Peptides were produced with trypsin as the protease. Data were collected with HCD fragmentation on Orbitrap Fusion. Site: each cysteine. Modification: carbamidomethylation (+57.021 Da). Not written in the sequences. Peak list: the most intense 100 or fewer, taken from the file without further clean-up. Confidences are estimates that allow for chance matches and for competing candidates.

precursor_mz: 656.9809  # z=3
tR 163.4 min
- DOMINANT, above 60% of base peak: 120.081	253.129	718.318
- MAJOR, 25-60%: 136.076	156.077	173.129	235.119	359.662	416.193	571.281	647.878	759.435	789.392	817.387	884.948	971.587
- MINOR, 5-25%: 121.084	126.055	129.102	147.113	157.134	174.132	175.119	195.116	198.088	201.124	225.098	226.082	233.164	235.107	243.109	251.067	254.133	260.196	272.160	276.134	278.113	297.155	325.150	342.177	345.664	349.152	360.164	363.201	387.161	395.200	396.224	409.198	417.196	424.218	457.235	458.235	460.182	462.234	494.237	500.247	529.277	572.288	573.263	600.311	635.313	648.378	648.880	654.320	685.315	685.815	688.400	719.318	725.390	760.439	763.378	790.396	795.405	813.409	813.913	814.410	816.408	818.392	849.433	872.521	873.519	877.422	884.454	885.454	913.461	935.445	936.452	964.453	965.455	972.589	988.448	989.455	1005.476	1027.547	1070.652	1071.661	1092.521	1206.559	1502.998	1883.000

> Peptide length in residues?
Residues: 16.

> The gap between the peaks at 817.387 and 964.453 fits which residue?
Taking the difference yields 147.066, in agreement with phenylalanine (F), residue mass 147.068.

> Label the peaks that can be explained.
156.077: y1
253.129: y2
416.193: y3
529.277: y4
600.311: y5
763.378: y6
877.422: y7
1005.476: y8
387.161: b3
500.247: b4
571.281: b5
718.318: b6
359.662: b6^2+
817.387: b7
409.198: b7^2+
964.453: b8
1092.521: b9
1206.559: b10
685.315: b11^2+
235.119: y2-H2O
988.448: y8-NH3
654.320: b6-CH4SO
789.392: a7
235.107: internal-YA
243.109: internal-QN
276.134: internal-FQ
278.113: internal-NY
349.152: internal-NYA
462.234: internal-NYAL
120.081: immonium F
136.076: immonium Y
121.084: immonium F isotope
254.133: y2 isotope
360.164: b6^2+ isotope
417.196: y3 isotope
572.288: b5 isotope
685.815: b11^2+ isotope
719.318: b6 isotope
790.396: a7 isotope
818.392: b7 isotope
965.455: b8 isotope
989.455: y8-NH3 isotope

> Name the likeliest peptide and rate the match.
DRDIAM(+15.99)VFQNYALYPH (almost certain)

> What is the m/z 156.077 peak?
The ion y1 accounts for m/z 156.077: the last residue (H), charge 1+.

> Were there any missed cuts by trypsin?
Count: 1. Location: after R2.